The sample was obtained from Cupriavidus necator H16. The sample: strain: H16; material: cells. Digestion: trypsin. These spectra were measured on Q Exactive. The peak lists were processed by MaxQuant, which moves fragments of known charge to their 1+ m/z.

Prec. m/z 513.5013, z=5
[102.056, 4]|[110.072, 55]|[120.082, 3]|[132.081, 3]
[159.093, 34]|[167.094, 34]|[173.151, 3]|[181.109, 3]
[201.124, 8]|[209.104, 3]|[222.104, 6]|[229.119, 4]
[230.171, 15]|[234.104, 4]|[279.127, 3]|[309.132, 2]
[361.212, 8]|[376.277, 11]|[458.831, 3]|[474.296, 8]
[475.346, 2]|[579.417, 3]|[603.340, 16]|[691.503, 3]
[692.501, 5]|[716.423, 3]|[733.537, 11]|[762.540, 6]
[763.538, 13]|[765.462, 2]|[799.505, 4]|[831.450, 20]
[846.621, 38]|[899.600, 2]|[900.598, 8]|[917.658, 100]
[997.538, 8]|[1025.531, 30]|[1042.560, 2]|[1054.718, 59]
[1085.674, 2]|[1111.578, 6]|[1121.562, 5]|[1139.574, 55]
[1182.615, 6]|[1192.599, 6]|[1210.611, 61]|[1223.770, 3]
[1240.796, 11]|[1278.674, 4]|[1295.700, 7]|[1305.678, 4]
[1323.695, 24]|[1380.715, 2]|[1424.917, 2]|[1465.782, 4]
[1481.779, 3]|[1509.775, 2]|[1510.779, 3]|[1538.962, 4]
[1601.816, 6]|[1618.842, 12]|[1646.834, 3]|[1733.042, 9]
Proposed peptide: [Acetyl]-K[TMT6plex]TK[TMT6plex]ELELYLNDLLEVSR - 60%
Interpreted peaks: y7 = 831.45, y5 = 603.34, whole tag = 230.17, b10 = 1733.04, imm. E = 102.06, y6 = 716.42